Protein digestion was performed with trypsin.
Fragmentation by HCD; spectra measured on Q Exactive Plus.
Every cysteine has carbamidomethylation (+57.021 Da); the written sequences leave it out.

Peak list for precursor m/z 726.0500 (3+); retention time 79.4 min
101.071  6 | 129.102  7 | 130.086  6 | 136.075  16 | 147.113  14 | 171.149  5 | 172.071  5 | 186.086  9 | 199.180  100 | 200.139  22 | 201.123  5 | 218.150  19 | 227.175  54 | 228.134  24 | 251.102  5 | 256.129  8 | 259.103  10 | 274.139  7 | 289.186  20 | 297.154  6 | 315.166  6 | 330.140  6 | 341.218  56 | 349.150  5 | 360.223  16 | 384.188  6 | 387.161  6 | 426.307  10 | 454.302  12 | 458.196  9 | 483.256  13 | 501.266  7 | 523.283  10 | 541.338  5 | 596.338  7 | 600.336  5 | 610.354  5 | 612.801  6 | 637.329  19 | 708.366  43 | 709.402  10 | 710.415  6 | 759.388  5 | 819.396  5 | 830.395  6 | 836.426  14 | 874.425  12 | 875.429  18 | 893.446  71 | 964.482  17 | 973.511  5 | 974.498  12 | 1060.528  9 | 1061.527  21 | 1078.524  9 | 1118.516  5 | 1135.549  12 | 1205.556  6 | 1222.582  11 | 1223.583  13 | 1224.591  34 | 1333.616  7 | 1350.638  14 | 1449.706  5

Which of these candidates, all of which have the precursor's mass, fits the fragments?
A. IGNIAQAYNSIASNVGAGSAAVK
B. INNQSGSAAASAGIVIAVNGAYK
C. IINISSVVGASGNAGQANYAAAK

C fits best. Counting the matched b and y ions gives 1 for A, 2 for B and 19 for C.

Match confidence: 99%
Assignments:
Imm-Q: 101.071
y1-H2O: 129.102
y1-NH3: 130.086
Imm-Y: 136.075
y1: 147.113
int. GN: 172.071
int. NA: 186.086
a2: 199.180
y2-H2O: 200.139
y2-NH3: 201.123
y2: 218.150
b2: 227.175
int. IN: 228.134
int. SSV-H2O: 256.129
int. SGN: 259.103
int. SSV: 274.139
y3: 289.186
int. NIS-H2O: 297.154
int. NIS: 315.166
int. ASGN: 330.140
b3: 341.218
int. ANY: 349.150
y4: 360.223
a4: 426.307
b4: 454.302
y5: 523.283
b5: 541.338
b6-H2O: 610.354
y6: 637.329
y7: 708.366
y8-NH3: 819.396
y8: 836.426
y9: 893.446
y10: 964.482
y11: 1078.524
y12-NH3: 1118.516
y12: 1135.549
y13-NH3: 1205.556
y13: 1222.582
y13 isotope: 1223.583
y15-NH3: 1333.616
y15: 1350.638
y16: 1449.706